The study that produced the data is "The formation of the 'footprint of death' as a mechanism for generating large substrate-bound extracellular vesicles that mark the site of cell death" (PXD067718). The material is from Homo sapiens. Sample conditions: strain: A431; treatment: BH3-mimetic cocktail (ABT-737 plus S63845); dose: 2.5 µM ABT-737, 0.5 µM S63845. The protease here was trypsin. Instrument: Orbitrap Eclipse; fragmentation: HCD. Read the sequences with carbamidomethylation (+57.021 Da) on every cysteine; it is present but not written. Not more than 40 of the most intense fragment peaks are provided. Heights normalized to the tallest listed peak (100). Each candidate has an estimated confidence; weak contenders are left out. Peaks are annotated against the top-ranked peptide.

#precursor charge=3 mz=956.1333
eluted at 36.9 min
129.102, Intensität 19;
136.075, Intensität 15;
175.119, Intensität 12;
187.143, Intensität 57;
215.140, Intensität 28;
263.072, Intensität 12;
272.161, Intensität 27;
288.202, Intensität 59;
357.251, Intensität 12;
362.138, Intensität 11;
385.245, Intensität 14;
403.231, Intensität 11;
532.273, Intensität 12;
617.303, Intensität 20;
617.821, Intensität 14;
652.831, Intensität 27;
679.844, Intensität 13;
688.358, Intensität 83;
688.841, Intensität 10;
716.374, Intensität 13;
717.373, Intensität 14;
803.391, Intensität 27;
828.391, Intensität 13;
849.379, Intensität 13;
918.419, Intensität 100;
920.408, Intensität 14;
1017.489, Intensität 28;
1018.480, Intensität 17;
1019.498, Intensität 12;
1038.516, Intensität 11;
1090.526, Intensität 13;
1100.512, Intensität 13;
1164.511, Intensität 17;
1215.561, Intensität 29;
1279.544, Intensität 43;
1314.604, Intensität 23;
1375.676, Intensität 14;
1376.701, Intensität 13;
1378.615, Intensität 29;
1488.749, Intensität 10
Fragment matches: 918.419 = y8; 688.358 = y6; 288.202 = y2; 187.143 = a2; 1279.544 = y11; 1378.615 = y12; 1017.489 = y9; 215.140 = b2; 652.831 = b12 2+; 272.161 = b3; 803.391 = y7; 617.303 = b11 2+; 1164.511 = y10; 136.075 = Imm-Y; 1375.676 = b13; 385.245 = b4; 679.844 = b13-NH3 2+; 532.273 = y4; 263.072 = internal DM[+15.9949]; 175.119 = y1; 357.251 = a4; 403.231 = y3; 362.138 = internal VDM[+15.9949]; 1488.749 = b14
First choice: TLGLYGKDQQEAALVDM[+15.9949]VN[+0.9840]DGVEDLR
Match confidence: secure
Calculated monoisotopic mass: 2865.3702 Da; Precursor error: +2.7 ppm; Share of listed intensity explained: 74%; Protein match: Glutathione S-transferase P (GSTP1, P09211); Location: 76-101; Protein's organism: Homo sapiens; Precursor neutral mass: 2865.378 Da